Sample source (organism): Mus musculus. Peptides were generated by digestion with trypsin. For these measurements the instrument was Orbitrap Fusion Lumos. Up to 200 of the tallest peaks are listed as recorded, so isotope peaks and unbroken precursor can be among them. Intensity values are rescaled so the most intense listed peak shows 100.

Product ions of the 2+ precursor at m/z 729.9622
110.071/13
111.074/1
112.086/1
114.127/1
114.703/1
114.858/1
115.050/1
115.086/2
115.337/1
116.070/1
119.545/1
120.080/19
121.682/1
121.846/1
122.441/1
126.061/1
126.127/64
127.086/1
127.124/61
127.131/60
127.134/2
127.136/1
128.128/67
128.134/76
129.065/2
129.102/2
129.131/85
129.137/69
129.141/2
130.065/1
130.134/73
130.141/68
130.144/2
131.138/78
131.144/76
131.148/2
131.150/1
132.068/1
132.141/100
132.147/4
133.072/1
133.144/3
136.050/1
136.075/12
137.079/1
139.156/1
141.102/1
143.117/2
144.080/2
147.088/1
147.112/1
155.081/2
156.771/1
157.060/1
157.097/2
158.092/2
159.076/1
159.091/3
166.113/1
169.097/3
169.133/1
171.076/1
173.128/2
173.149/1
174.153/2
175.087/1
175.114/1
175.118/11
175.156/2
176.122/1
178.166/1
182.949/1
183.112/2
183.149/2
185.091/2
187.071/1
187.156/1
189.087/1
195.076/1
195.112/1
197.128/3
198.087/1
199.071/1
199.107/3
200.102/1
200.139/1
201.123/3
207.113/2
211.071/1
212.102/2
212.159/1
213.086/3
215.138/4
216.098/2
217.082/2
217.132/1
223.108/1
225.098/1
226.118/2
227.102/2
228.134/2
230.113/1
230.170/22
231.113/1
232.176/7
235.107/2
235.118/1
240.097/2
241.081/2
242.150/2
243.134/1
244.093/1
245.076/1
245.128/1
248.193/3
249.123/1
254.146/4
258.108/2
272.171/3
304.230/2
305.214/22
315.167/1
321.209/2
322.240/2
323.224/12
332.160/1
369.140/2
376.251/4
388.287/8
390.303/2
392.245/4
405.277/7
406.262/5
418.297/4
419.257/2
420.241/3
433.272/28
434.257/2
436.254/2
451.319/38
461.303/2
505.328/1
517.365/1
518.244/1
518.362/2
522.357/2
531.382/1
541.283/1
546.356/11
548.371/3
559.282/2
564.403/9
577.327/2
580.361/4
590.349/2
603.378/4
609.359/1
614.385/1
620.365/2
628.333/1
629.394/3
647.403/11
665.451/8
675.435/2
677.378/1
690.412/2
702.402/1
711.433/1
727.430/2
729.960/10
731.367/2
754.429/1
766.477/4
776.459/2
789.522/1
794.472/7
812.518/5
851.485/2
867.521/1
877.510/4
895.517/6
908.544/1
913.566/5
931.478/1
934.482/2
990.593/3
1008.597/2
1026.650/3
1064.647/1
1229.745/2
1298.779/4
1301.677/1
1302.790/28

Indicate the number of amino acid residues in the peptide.
7 residues in total.

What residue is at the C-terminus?
Lysine, i.e. K.

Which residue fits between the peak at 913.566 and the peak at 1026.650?
The observed gap, 113.084, agrees with the residue mass of leucine or isoleucine (L/I), 113.084.

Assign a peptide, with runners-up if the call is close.
1. (tmtpro)-QLTFTLK(tmtpro): firm

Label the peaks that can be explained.
F immonium 120.080
tag reporter 126.127
tag reporter 127.124
tag reporter 127.131
tag reporter 127.134
tag reporter 127.136
tag reporter 128.128
tag reporter 128.134
tag reporter 129.131
tag reporter 129.137
tag reporter 129.141
tag reporter 130.134
tag reporter 130.141
tag reporter 130.144
tag reporter 131.138
tag reporter 131.144
tag reporter 131.148
tag reporter 131.150
tag reporter 132.141
tag reporter 132.147
tag reporter 133.144
whole tag 305.214
a1 405.277
b1 433.272
y1 451.319
a2 518.362
b2 546.356
y2 564.403
b3-H2O 629.394
b3 647.403
y3 665.451
precursor²⁺ 729.960
a4 766.477
b4-H2O 776.459
b4 794.472
y4 812.518
a5 867.521
b5-H2O 877.510
b5 895.517
y5 913.566
b6-H2O 990.593
b6 1008.597
y6 1026.650

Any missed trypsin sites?
None.

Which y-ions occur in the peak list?
y1, y2, y3, y4, y5 and y6.